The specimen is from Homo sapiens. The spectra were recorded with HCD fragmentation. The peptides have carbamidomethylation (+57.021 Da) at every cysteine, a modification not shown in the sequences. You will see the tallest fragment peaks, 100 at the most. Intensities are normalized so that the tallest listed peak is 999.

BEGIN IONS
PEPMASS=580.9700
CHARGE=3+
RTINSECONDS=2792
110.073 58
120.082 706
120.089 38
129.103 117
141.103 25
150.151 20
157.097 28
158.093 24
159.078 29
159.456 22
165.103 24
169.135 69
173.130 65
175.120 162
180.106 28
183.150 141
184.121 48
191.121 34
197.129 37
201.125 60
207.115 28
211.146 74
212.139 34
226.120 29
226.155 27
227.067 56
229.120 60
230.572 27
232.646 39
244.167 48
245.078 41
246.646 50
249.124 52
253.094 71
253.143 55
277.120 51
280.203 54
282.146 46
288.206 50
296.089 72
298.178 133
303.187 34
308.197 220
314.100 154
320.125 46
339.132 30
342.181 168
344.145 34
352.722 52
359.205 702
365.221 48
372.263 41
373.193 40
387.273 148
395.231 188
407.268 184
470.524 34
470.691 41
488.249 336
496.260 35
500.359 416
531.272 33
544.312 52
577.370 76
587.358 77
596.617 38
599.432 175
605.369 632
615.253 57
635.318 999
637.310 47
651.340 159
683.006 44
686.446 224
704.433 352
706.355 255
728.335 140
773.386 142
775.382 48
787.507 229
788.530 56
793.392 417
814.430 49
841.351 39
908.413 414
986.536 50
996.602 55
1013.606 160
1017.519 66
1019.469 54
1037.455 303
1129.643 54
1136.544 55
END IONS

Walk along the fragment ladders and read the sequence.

Precursor m/z = 580.9700, charge = 3+, neutral mass = 1739.888 Da.

y ions, from the C-terminus, starting at water plus a proton (19.018):
y1 175.120: +156.102 = R
y3 359.205: +184.085 = tentatively P + S, order unknown
y4 488.249: +129.044 = E
y5 635.318: +147.069 = F
y6 706.355: +71.037 = A
y7 793.392: +87.037 = S
y8 908.413: +115.021 = D
y9 1037.455: +129.042 = E
From the end of the y ladder to the whole peptide (MH+): 703.44 = a stretch of undetermined residues

b fragments, read from the N-terminus, starting with one proton (1.007):
b2 211.146: +210.139 = tentatively L/I + P, order unknown
b3 298.178: +87.032 = S
b4 395.231: +97.053 = P
b6 605.369: +210.138 = tentatively L/I + P, order unknown
b7 704.433: +99.064 = V

So far the sequence reads [gap 210.139]SP[gap 210.138]VEDSAFE[gap 184.085]R, with masses in place of the unread parts.

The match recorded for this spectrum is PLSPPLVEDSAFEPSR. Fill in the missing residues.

PL weighs 210.137, for the gap of 210.139.
PL weighs 210.137, for the gap of 210.138.
PS weighs 184.085, for the gap of 184.085.
The whole peptide comes to 1739.873 Da, against 1739.888 measured.

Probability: 0.99
Fragment annotation: y5 at 635.318, imm F at 120.082, y3 at 359.205, b6 at 605.369, y7 at 793.392, y8 at 908.413, b7 at 704.433, y4 at 488.249, y9 at 1037.455, y6 at 706.355, int. PPL at 308.197, b4 at 395.231, int. PPLV at 407.268, y3-NH3 at 342.181, y1 at 175.120, int. PPLVED at 651.340, a2 at 183.150, b3 at 298.178, b6-H2O at 587.358, a6 at 577.370, b2 at 211.146, b10-H2O at 1017.519, int. LS-CO at 173.130, int. VE at 229.120, int. LS at 201.125, int. ED-H2O at 227.067, y10 at 1136.544, int. FE-CO at 249.124, int. FE at 277.120, y7-H2O at 775.382, int. SPP at 282.146, int. ED at 245.078, int. VED at 344.145, int. SA at 159.078, y3^2 at 180.106, y1-NH3 at 158.093